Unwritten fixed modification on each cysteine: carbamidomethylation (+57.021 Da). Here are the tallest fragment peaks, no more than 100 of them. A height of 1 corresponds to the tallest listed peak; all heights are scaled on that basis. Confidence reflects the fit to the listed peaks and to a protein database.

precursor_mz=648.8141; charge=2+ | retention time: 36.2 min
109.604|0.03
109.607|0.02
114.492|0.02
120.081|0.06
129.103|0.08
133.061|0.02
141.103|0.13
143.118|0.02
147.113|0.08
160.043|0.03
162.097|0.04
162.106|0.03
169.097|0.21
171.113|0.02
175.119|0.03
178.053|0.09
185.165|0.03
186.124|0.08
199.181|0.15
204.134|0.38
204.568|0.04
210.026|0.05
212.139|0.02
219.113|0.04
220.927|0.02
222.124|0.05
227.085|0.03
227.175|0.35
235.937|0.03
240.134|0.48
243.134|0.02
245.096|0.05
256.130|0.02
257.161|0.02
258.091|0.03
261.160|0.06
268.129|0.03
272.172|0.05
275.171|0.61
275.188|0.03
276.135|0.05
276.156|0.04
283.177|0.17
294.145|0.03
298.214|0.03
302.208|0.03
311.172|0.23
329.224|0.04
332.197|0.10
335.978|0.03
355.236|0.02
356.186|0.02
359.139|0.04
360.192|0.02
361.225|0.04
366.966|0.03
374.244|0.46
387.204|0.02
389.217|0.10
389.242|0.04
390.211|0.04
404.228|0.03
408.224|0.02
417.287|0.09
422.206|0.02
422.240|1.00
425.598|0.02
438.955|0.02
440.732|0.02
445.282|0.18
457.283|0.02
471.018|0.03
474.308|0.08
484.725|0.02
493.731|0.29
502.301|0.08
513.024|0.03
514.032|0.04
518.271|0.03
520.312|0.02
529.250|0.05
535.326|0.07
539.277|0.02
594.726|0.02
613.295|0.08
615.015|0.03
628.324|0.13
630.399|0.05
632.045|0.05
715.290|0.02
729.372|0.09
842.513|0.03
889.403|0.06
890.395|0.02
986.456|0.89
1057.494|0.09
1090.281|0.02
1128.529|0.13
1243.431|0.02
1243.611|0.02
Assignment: APAAPCTPCVPR - confident, 99%
Modified residues: only the fixed ones; Theoretical neutral mass: 1295.6115 Da; Error: +1.7 ppm; Intensity explained: 37%; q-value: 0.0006; Precursor neutral mass: 1295.614 Da
Peak annotations: 141.103 a2 | 169.097 b2 | 175.119 y1 | 212.139 a3 | 222.124 b3-H2O | 240.134 b3 | 272.172 y2 | 283.177 a4 | 311.172 b4 | 356.186 y6-H2O 2+ | 359.139 internal PCT | 390.211 b5-H2O | 408.224 b5 | 484.725 y8-H2O 2+ | 493.731 y8 2+ | 529.250 y9 2+ | 613.295 y11 2+ | 628.324 y5 | 715.290 internal PCTPCV | 729.372 y6 | 889.403 y7 | 986.456 y8 | 1057.494 y9 | 1128.529 y10

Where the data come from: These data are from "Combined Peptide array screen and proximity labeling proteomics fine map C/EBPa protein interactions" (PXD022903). Sample from Homo sapiens. Recorded for this sample: strain: NB4; material: cells; genotype: BirA* ligase only (control); extract: neutravidin pulldown of biotinylated proteins; method: BioID, label-free DDA, Q Exactive HF-X. Peptides were generated by digestion with trypsin. The data were collected using HCD fragmentation.